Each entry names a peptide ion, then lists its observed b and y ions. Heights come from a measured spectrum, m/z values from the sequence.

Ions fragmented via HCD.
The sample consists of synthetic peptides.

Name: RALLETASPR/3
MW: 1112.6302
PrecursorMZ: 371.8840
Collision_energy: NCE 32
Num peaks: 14
136.589 3 y(2) 2+
175.119 48 y(1)
180.106 2 y(3) 2+
228.146 18 b(2)
266.148 2 y(5) 2+
272.172 41 y(2)
341.230 100 b(3)
359.204 60 y(3)
430.241 54 y(4)
454.314 80 b(4)
531.289 65 y(5)
583.356 43 b(5)
660.331 10 y(6)
684.404 6 b(6)

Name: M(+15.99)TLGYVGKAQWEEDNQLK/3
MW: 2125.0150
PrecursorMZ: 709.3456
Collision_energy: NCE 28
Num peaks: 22
147.113 9 y(1)
249.090 50 b(2)
260.197 2 y(2)
362.174 18 b(3)
419.196 2 b(4)
502.298 7 y(4)
582.259 2 b(5)
617.325 8 y(5)
681.328 6 b(6)
694.844 6 y(11) 2+
723.355 33 y(12) 2+
746.368 16 y(6)
772.889 28 y(13) 2+
854.420 27 y(14) 2+
875.411 17 y(7)
882.931 100 y(15) 2+
939.473 52 y(16) 2+
989.997 11 y(17) 2+
1061.490 18 y(8)
1189.548 7 y(9)
1260.585 9 y(10)
1445.702 2 y(12)

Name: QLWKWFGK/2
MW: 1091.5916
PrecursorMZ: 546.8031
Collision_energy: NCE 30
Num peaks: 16
147.113 27 y(1)
204.134 56 y(2)
242.150 23 b(2)
333.192 4 y(5) 2+
351.203 41 y(3)
426.232 23 y(6) 2+
428.229 6 b(3)
473.750 5 b(7) 2+
482.774 9 y(7) 2+
537.282 84 y(4)
665.377 49 y(5)
742.404 3 b(5)
851.456 100 y(6)
889.472 3 b(6)
946.493 7 b(7)
964.540 12 y(7)

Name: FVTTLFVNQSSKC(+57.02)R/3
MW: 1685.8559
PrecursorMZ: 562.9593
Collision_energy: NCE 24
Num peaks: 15
175.119 1 y(1)
247.144 15 b(2)
348.192 2 b(3)
440.209 2 y(7) 2+
489.743 3 y(8) 2+
562.324 5 b(5)
563.277 16 y(9) 2+
619.819 12 y(10) 2+
637.309 1 y(5)
670.343 15 y(11) 2+
720.867 100 y(12) 2+
770.401 6 y(13) 2+
879.410 3 y(7)
978.479 2 y(8)
1125.547 1 y(9)

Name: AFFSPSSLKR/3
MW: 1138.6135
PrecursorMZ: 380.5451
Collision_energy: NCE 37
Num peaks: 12
175.119 56 y(1)
219.113 10 b(2)
252.169 4 y(4) 2+
295.685 9 y(5) 2+
303.214 12 y(2)
344.211 52 y(6) 2+
387.727 7 y(7) 2+
416.298 11 y(3)
503.330 43 y(4)
590.362 100 y(5)
687.415 55 y(6)
774.447 12 y(7)

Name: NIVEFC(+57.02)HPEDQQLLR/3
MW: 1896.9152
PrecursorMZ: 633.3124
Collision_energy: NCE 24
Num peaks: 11
175.119 1 y(1)
228.134 22 b(2)
327.203 4 b(3)
499.767 2 y(8) 2+
568.296 2 y(9) 2+
648.312 4 y(10) 2+
657.404 2 y(5)
721.846 11 y(11) 2+
786.367 25 y(12) 2+
835.901 100 y(13) 2+
998.527 8 y(8)

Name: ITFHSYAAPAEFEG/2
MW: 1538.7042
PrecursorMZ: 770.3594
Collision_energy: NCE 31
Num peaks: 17
205.082 12 y(2)
215.139 2 b(2)
352.150 12 y(3)
446.222 6 b(8) 2+
494.748 14 b(9) 2+
499.266 11 b(4)
530.267 10 b(10) 2+
586.298 14 b(5)
594.788 7 b(11) 2+
649.283 22 y(6)
749.362 11 b(6)
820.399 38 b(7)
891.436 100 b(8)
988.489 5 b(9)
1059.526 18 b(10)
1188.568 45 b(11)
1335.637 4 b(12)

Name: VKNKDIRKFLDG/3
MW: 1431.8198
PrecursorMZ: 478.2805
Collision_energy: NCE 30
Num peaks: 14
191.066 8 y(2)
228.171 4 b(2)
342.214 2 b(3)
424.753 100 y(7) 2+
470.309 2 b(4)
482.267 1 y(8) 2+
546.314 3 y(9) 2+
565.346 2 b(9) 2+
585.336 18 b(5)
603.336 35 y(10) 2+
621.888 6 b(10) 2+
667.383 19 y(11) 2+
848.499 1 y(7)
963.526 2 y(8)

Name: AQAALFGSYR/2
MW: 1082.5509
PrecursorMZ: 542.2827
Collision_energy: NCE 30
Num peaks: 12
175.119 3 y(1)
200.103 55 b(2)
271.140 30 b(3)
338.182 2 y(2)
342.177 10 b(4)
425.214 3 y(3)
455.261 3 b(5)
482.236 25 y(4)
629.304 51 y(5)
742.388 35 y(6)
813.425 42 y(7)
884.462 100 y(8)

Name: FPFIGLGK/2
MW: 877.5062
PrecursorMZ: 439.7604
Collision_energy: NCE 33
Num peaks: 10
147.113 14 y(1)
204.134 46 y(2)
245.128 59 b(2)
317.218 18 y(3)
366.226 97 y(7) 2+
374.240 82 y(4)
392.197 5 b(3)
487.324 83 y(5)
634.392 100 y(6)
731.445 45 y(7)

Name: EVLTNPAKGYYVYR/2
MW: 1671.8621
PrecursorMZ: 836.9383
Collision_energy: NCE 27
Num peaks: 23
175.119 9 y(1)
229.118 26 b(2)
338.182 6 y(2)
342.202 15 b(3)
437.251 6 y(3)
443.250 12 b(4)
557.293 10 b(5)
558.795 19 y(9) 2+
600.314 6 y(4)
615.817 19 y(10) 2+
666.341 34 y(11) 2+
722.883 47 y(12) 2+
763.377 7 y(5)
772.417 12 y(13) 2+
820.399 40 y(6)
853.478 3 b(8)
948.494 12 y(7)
1019.531 7 y(8)
1073.563 1 b(10)
1116.584 100 y(9)
1230.627 28 y(10)
1331.674 15 y(11)
1444.758 6 y(12)